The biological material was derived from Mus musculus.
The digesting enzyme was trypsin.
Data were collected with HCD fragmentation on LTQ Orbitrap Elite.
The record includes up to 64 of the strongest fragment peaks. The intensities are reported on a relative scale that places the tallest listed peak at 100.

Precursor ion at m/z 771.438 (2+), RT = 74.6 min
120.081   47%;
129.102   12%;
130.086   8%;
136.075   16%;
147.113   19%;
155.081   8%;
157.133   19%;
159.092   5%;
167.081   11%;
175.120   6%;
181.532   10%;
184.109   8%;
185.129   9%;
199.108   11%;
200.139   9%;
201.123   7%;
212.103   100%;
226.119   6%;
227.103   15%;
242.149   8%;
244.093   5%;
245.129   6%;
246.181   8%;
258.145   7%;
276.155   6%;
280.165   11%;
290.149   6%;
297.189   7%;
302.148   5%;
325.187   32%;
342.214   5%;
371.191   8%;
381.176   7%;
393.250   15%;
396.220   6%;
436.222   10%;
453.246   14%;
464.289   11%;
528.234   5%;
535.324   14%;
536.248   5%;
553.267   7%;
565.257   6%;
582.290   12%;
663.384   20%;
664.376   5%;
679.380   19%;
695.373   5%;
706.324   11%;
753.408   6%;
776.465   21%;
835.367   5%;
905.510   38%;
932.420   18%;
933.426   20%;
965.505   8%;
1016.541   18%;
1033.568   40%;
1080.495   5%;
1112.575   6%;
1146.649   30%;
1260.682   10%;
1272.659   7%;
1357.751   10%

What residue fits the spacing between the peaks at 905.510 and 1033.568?
Measured gap 128.058 versus residue mass 128.059: a match to glutamine (Q).

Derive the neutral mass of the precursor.
Computed: 1540.861 Da. Method: (m/z − 1.00728) × 2.

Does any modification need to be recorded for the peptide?
No, there is none to report.

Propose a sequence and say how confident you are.
ALPNIQEIQAAFVK
How sure: 99%
Alternatives: nothing close

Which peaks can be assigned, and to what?
Imm-F (120.081), y(1)-H2O+ (129.102), y(1)-NH3+ (130.086), y(1)+ (147.113), a(2)+ (157.133), internal-PN-CO (184.109), b(2)+ (185.129), internal-PN (212.103), internal-IQ (242.149), y(2)+ (246.181), internal-AAF (290.149), internal-LPN (325.187), internal-IQE (371.191), y(3)+ (393.250), b(4)+ (396.220), internal-PNIQ (453.246), y(4)+ (464.289), y(5)+ (535.324), internal-PNIQE (582.290), y(6)+ (663.384), y(12)++ (679.380), internal-PNIQEI (695.373), y(7)+ (776.465), y(8)+ (905.510), y(9)-NH3+ (1016.541), y(9)+ (1033.568), y(10)+ (1146.649), y(11)+ (1260.682), y(12)+ (1357.751)

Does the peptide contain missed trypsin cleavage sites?
The peptide contains none.

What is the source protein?
Myotubularin-related protein 10 (Mtmr10, Q7TPM9), residues 331 to 344.

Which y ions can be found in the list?
y1, y2, y3, y4, y5, y6, y7, y8, y9, y10, y11 and y12.

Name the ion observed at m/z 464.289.
m/z 464.289 is y(4)+: the last 4 residues (AFVK), charge 1+.